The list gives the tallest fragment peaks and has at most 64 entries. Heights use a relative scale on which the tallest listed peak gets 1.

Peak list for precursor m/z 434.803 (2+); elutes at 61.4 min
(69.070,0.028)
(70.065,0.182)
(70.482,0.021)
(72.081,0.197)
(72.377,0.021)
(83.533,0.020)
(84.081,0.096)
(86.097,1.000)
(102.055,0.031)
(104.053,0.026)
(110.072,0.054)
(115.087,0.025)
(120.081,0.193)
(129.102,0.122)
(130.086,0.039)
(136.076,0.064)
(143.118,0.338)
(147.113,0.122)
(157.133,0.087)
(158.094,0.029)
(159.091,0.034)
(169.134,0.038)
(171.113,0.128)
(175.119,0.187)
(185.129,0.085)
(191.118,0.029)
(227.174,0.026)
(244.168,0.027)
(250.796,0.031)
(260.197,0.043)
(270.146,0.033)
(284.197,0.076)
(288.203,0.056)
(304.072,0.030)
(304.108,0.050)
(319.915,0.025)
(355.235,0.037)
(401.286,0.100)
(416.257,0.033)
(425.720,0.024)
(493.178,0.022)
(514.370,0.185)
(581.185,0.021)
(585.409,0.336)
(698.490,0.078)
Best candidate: GIIAILIR (99%)
PTMs: none; Molecular formula: C41H77N11O9; Calculated monoisotopic mass: 867.5906 Da; Observed mass: 867.591 Da; Order not shown by the fragments: G1-I2
Peaks accounted for:
86.097,imm L/I
143.118,a2
157.133,int(IA-CO)
158.094,y1-NH3
171.113,b2
175.119,y1
185.129,int(IA)
227.174,int(II)
284.197,b3
288.203,y2
355.235,b4
401.286,y3
514.370,y4
585.409,y5
698.490,y6

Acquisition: The specimen is from Maribacter sp. MAR_2009_72. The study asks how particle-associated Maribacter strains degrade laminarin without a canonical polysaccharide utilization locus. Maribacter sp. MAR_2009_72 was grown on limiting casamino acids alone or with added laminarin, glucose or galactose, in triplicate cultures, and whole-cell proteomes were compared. Proteolysis: trypsin. Tandem mass spectra were obtained on Q Exactive HF by means of HCD fragmentation.